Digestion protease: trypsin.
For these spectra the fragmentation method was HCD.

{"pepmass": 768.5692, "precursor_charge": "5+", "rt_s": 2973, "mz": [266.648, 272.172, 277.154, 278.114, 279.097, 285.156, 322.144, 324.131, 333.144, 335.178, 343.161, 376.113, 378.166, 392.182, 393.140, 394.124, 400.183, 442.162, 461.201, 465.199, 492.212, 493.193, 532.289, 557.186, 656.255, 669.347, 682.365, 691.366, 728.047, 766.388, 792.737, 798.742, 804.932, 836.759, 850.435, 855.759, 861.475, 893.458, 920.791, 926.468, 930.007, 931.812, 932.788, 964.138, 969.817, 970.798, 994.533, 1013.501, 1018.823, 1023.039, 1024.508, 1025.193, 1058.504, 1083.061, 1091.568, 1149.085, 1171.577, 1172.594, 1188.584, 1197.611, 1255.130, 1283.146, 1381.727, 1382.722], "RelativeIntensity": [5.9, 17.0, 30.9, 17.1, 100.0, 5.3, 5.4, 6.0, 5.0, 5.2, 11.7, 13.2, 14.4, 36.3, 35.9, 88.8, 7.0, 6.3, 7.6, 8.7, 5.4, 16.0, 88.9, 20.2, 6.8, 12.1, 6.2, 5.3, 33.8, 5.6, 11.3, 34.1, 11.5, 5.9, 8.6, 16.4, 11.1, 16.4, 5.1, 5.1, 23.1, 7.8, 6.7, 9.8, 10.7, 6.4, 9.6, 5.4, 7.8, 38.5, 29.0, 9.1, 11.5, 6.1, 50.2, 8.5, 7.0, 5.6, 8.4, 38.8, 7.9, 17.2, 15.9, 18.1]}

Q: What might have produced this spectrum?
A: IYDYDVYNDLGNPDHGEHLARPILGGSSTHPYPR
Confidence: 99%

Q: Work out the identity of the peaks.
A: 266.648 y4++, 272.172 y2, 277.154 b2, 278.114 int(YN), 279.097 int(YD), 285.156 int(LGN), 324.131 int(HGE), 333.144 int(GSST), 335.178 y5++, 343.161 int(NDL), 378.166 int(YDV), 392.182 b3, 393.140 int(YND), 394.124 int(DYD), 400.183 int(NDLG), 442.162 int(YDY), 492.212 int(DVYN), 493.193 int(DYDV), 532.289 y4, 557.186 int(YDYD), 669.347 y5, 682.365 y19+++, 691.366 y13++, 728.047 y20+++, 766.388 y21+++, 798.742 y22+++, 804.932 y15++, 836.759 y23+++, 855.759 y24+++, 861.475 y16++, 893.458 y25+++, 930.007 y17++, 931.812 y26+++, 969.817 y27+++, 994.533 y18++, 1023.039 y19++, 1058.504 y10, 1083.061 y20-NH3++, 1091.568 y20++, 1149.085 y21++, 1171.577 y11, 1197.611 y22++, 1283.146 y24++, 1381.727 y13, 1382.722 y13 M+1